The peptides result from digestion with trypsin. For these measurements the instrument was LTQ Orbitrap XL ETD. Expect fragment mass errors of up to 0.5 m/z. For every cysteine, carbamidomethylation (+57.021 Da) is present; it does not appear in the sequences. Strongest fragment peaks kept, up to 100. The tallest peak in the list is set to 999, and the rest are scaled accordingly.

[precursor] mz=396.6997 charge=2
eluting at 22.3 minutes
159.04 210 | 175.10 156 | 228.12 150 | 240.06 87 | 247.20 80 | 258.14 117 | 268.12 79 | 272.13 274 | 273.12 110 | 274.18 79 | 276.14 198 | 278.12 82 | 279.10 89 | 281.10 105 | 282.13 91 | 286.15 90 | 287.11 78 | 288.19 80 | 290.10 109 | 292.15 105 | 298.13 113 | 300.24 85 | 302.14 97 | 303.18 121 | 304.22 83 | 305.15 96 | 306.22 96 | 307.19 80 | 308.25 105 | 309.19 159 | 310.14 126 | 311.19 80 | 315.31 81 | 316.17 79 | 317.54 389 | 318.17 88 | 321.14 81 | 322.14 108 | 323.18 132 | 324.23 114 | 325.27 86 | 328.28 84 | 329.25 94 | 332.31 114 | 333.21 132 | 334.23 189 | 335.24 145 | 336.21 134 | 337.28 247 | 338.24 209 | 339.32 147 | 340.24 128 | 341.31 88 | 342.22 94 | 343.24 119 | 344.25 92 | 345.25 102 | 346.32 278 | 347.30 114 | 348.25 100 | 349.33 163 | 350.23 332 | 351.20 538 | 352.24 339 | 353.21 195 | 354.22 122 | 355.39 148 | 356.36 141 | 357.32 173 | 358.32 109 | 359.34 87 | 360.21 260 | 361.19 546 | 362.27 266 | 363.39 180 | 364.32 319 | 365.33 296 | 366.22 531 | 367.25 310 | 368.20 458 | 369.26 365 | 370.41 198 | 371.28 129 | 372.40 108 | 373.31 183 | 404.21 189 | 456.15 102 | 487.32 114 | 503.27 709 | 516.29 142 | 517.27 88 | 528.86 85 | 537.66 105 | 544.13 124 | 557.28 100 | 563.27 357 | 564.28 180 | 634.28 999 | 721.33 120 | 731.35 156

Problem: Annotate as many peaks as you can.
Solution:
276.14  y2 +EK
404.21  y3 +Q
503.27  y4 +V
634.28  y5 +M
317.54  y5(2+)
721.33  y6 +S
361.19  y6(2+)
159.04  b2 +AS
290.10  b3 +M
258.14  y2-18
272.13  b3-18

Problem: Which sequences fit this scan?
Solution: ASMVQEK 0.95

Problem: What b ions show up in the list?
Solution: b2 and b3.

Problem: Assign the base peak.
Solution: m/z 634.28 is identified as y5, representing the last 5 residues (MVQEK), charge 1+.

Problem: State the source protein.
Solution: ATP-dependent Clp protease subunit (TCDM_12171, V5AYJ4), residues 525 to 531.

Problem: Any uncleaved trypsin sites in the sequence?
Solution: It has none.